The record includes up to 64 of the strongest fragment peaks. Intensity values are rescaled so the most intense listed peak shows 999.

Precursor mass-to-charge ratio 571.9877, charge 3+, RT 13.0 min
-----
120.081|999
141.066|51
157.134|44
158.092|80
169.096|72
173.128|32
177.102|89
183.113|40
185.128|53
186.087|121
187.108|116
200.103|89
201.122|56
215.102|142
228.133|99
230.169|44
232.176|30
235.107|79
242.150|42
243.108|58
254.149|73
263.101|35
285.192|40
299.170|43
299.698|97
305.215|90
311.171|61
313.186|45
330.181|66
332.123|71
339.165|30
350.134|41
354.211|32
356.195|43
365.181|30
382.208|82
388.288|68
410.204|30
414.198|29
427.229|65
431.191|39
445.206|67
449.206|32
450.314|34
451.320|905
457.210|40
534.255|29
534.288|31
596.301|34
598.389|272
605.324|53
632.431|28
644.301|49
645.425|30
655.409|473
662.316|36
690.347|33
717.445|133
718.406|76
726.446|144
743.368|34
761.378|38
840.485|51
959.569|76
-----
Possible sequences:
  VDFSLAGALNAGFK[+304.2071], 0.99
Mods: a TMTpro tag on K14 | Formula: C73[13C]7H125N17[15N]2O22 | Calculated mass: 1712.9422 Da | Precursor error: -0.5 ppm | Share of listed intensity explained: 74% | Bonds covered: 9 of 13 | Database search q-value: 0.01 | Protein's organism: Homo sapiens | Neutral mass: 1712.941 Da | Residues whose order the peaks leave open: V1-D2, F3-S4, L5-G7
Annotation:
mz,ion
120.081,imm F
157.134,internal LA-CO
158.092,internal NA-CO
173.128,internal SL-CO
183.113,internal SL-H2O
185.128,internal LA
186.087,internal NA
187.108,a2
200.103,internal AGA
201.122,internal SL
215.102,b2
228.133,internal LN
235.107,internal FS
242.150,internal LAG
243.108,internal NAG
263.101,internal DF
299.170,internal ALN
299.698,y2++
305.215,tag ion
313.186,internal LAGA
332.123,internal DFS-H2O
350.134,internal DFS
356.195,internal GALN
431.191,b4-H2O
449.206,b4
451.320,y1
598.389,y2
655.409,y3
690.347,b7
726.446,y4
743.368,b8-H2O
761.378,b8
840.485,y5

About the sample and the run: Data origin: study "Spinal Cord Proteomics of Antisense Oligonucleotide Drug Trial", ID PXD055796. The origin of the sample is Homo sapiens. Proteins were cut into peptides with trypsin. Spectra were recorded on Orbitrap Astral using HCD fragmentation.